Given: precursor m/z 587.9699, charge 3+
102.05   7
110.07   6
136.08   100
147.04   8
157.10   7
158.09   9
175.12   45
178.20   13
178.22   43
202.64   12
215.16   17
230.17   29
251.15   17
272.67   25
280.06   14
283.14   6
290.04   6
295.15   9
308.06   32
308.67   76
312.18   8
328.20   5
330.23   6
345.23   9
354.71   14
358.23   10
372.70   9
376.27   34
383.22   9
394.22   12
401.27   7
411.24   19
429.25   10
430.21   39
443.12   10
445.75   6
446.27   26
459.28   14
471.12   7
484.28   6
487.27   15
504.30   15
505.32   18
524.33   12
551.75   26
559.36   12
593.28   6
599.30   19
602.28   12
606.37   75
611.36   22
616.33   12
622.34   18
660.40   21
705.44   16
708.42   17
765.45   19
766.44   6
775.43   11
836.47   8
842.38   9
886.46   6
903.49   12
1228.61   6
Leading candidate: [TMT6plex]-RN[Deamidated]DQDQDTITGLR 0.99
Modifications: a TMT 6/10/11-plex tag on the N-terminus and deamidation on N2
Molecular formula: C68[13C]4H121N22[15N]O28
Monoisotopic mass: 1760.8856 Da
Bonds covered: 10 of 12
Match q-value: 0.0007
Observed mass: 1760.888 Da
Residues the ladder does not order: R1-N2, G11-L12
Fragment ions:
m/z 308.67: b(3)^2
m/z 175.12: y(1)
m/z 430.21: b(5)^2
m/z 230.17: whole tag
m/z 551.75: b(7)^2
m/z 446.27: y(4)
m/z 660.40: y(6)
m/z 599.30: b(3)-NH3
m/z 251.15: b(2)^2
m/z 616.33: b(3)
m/z 559.36: y(5)
m/z 602.28: b(8)^2
m/z 903.49: y(8)
m/z 775.43: y(7)
m/z 429.25: y(4)-NH3
m/z 345.23: y(3)
m/z 842.38: b(5)-NH3
m/z 372.70: b(4)^2
m/z 158.09: y(1)-NH3
m/z 886.46: y(8)-NH3
m/z 593.28: b(8)-H2O^2
m/z 484.28: b(2)-NH3
m/z 328.20: y(3)-NH3

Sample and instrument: The sample is from Mus musculus. Sample details: run type: fraction series; material: tibialis anterior muscle. Proteins were digested with trypsin. Recorded with HCD fragmentation (instrument: LTQ Orbitrap Elite).